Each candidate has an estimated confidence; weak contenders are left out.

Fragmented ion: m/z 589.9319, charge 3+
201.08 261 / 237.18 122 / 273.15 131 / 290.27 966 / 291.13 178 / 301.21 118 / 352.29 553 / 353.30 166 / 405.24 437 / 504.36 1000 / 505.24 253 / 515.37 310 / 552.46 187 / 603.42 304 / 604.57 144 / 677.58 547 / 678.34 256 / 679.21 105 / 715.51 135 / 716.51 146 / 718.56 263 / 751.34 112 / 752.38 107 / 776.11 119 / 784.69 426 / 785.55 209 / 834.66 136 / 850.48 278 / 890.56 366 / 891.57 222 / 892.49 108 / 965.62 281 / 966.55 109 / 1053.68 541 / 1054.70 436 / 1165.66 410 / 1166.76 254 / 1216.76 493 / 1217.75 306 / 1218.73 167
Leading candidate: TVDVHYYGDDVVDDR 0.99
PTMs: none
Molecular formula: C76H110N20O29
Monoisotopic mass: 1766.7748 Da
Precursor mass error: -0.5 ppm
Intensity explained: 68%
Bonds covered: 10 of 14
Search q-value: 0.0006
Precursor neutral mass: 1766.774 Da
Peptide ends: one end was not made by the enzyme
Residues the ladder does not order: T1-V2, D3-V4, G8-D9, D14-R15
Annotated peaks: 504.36: y4, 290.27: y2, 677.58: y11^2, 1053.68: y9, 1216.76: y10, 405.24: y3, 1054.70: y9+i, 784.69: y13^2, 1165.66: b10, 890.56: y8, 1217.75: y10+i, 603.42: y5, 718.56: y6, 201.08: b2, 1166.76: b10+i, 505.24: y4+i, 891.57: y8+i, 552.46: b5, 604.57: y5+i, 715.51: b6

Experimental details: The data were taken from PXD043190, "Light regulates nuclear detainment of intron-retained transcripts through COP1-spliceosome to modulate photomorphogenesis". Biological source: Arabidopsis thaliana. The sample: genotype: DCS4 overexpression (Flag tag); treatment: immunoprecipitation bait DCS4 (Flag tag). Protease for the digest: trypsin. Peptides were fragmented with HCD and the spectra were recorded on Orbitrap Fusion. The fragment scans are low resolution (about ±0.5 m/z).